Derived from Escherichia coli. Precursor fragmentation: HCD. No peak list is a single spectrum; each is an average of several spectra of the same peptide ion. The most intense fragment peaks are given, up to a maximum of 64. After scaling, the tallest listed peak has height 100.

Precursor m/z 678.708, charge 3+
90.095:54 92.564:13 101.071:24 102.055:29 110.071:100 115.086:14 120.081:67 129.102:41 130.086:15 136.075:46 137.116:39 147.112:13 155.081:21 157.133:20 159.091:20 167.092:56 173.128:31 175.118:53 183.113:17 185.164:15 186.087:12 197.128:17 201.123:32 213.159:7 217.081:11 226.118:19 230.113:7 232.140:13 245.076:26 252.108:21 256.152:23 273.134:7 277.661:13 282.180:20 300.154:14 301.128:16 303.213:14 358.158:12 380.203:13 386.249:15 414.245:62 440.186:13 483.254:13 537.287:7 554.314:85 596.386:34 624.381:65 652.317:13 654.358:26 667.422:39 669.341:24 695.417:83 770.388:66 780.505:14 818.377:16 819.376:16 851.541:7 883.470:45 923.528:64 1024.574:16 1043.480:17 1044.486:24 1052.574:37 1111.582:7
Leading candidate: RGSLPIALDEVITDGH[Carbamidomethyl]KR
Reliability: 0.80
Alternative assignments: RGSLPIALDEVITDGHK[Carbamidomethyl]R (0.15)
Source protein: Bifunctional aldehyde-alcohol dehydrogenase AdhE (adhE, P0A9Q7)
Explained peaks (top candidate): 102.055 is E immonium; 110.071 is H immonium; 173.128 is internal-SL-28; 175.118 is y1; 183.113 is internal-SL-18; 185.164 is internal-VI-28; 201.123 is internal-SL; 213.159 is internal-VI; 217.081 is internal-TD; 245.076 is internal-DE; 252.108 is internal-GH[Carbamidomethyl]; 256.152 is b5(2+); 277.661 is y4(2+); 282.180 is internal-PIA; 300.154 is internal-ALD; 303.213 is y2; 358.158 is internal-LDE; 380.203 is internal-GH[Carbamidomethyl]K; 386.249 is a4; 414.245 is b4; 537.287 is y4-17; 554.314 is y4; 596.386 is a6; 624.381 is b6; 652.317 is y5-17; 667.422 is a7; 669.341 is y5; 695.417 is b7; 770.388 is y6; 883.470 is y7; 923.528 is b9; 1024.574 is a10; 1052.574 is b10; 1111.582 is y9